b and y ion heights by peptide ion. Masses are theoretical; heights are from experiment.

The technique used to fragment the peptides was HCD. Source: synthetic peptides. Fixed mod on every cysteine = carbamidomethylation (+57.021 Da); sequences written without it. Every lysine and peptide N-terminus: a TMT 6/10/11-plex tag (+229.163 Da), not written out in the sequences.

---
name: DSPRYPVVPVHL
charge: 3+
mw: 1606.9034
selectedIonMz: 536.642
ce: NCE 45
mz_array: [132.102, 269.161, 343.195, 345.197, 368.229, 424.727, 432.229, 465.282, 473.253, 522.787, 572.322, 620.848, 670.382, 685.383, 1044.568, 1143.636]
intensity_array: [30, 589, 440, 270, 20, 250, 180, 30, 290, 999, 799, 460, 70, 20, 110, 100]
label: ["y1", "y2", "b4++", "b1", "y3", "b5++", "b2", "y4", "b6++", "b7++", "b8++", "b9++", "b10++", "b4", "b7", "b8"]

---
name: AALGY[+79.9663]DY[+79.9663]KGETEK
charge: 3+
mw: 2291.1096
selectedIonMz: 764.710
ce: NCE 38
mz_array: [301.207, 372.244, 376.276, 485.328, 505.318, 542.350, 575.348, 606.366, 696.862, 735.409, 750.851, 754.376, 785.380, 792.430, 843.883, 900.407, 904.401, 958.928, 960.944, 996.462]
intensity_array: [749, 909, 899, 599, 300, 210, 260, 360, 999, 110, 170, 90, 100, 539, 100, 500, 270, 50, 160, 180]
label: ["b1", "b2", "y1", "b3", "y2", "b4", "y6++", "y3", "y7++", "y4", "b8++", "y8++", "b5", "y5", "b10++", "b6", "y10++", "b12++", "y11++", "y12++"]

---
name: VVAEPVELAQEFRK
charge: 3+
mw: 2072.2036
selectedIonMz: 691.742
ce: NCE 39
mz_array: [266.692, 329.239, 340.226, 376.276, 404.748, 428.307, 468.777, 499.344, 504.295, 532.377, 560.837, 625.359, 628.387, 674.893, 679.445, 723.419, 725.440, 787.941, 808.488, 823.459, 824.508, 849.475, 872.993, 936.546, 953.551, 1007.584, 1066.635, 1120.668, 1137.672, 1249.710, 1348.779, 1445.831]
intensity_array: [10, 729, 280, 310, 20, 410, 40, 340, 70, 20, 290, 60, 999, 40, 80, 719, 40, 110, 30, 250, 160, 30, 330, 60, 220, 90, 30, 60, 30, 40, 10, 80]
label: ["y2++", "b1", "y3++", "y1", "y4++", "b2", "y5++", "b3", "y6++", "y2", "y7++", "y8++", "b4", "y9++", "y3", "y10++", "b5", "y11++", "y4", "y12++", "b6", "b13++", "y13++", "y5", "b7", "y6", "b8", "y7", "b9", "y8", "y9", "y10"]

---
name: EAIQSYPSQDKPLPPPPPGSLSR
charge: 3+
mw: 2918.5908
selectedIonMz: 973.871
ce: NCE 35
mz_array: [175.119, 262.151, 357.201, 359.213, 375.235, 405.727, 430.250, 454.253, 462.267, 502.780, 519.289, 543.334, 616.341, 671.393, 713.394, 758.425, 786.477, 810.447, 853.462, 901.988, 907.500, 921.488, 958.530, 1000.062, 1004.552, 1007.057, 1081.594, 1105.573, 1117.636, 1125.110, 1189.139, 1214.689, 1233.631, 1245.681, 1348.658, 1373.247, 1571.947, 1686.974, 1705.916, 1999.117]
intensity_array: [90, 20, 70, 220, 20, 60, 330, 70, 20, 60, 20, 280, 80, 260, 200, 300, 230, 340, 260, 80, 380, 280, 230, 90, 999, 20, 10, 20, 80, 10, 20, 410, 20, 30, 230, 20, 40, 20, 10, 20]
label: ["y1", "y2", "y7++", "b1", "y3", "y8++", "b2", "y9++", "y4", "y10++", "y5", "b3", "y6", "b4", "y7", "b5", "y13++", "y8", "b11++", "b12++", "y9", "b6", "b13++", "y17++", "y10", "b14++", "y18++", "b8", "y11", "y19++", "y20++", "y12", "b9", "y21++", "b10", "b22++", "y13", "y14", "b11", "y17"]

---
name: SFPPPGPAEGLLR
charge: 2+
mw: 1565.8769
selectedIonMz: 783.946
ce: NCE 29
mz_array: [175.119, 317.202, 458.309, 464.271, 503.788, 552.314, 561.323, 625.848, 658.376, 755.441, 812.462, 909.515, 1006.568, 1103.621, 1109.583, 1250.689, 1279.688, 1392.772]
intensity_array: [120, 270, 170, 879, 90, 300, 120, 20, 20, 80, 80, 130, 290, 999, 90, 130, 20, 70]
label: ["y1", "b1", "y4", "b2", "y10++", "y11++", "b3", "y12++", "b4", "y7", "y8", "y9", "y10", "y11", "b9", "y12", "b11", "b12"]

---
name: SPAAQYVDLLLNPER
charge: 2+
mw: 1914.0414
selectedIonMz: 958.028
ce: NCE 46
mz_array: [175.119, 304.162, 317.202, 401.214, 414.255, 485.292, 515.257, 556.329, 628.341, 684.388, 741.425, 847.451, 854.509, 946.520, 969.536, 1061.547, 1068.605, 1174.631, 1231.668, 1359.727, 1430.764, 1501.801, 1598.854]
intensity_array: [999, 50, 909, 500, 60, 609, 190, 549, 130, 829, 100, 240, 649, 50, 90, 400, 50, 40, 60, 10, 20, 10, 40]
label: ["y1", "y2", "b1", "y3", "b2", "b3", "y4", "b4", "y5", "b5", "y6", "b6", "y7", "b7", "y8", "b8", "y9", "b9", "y10", "y11", "y12", "y13", "y14"]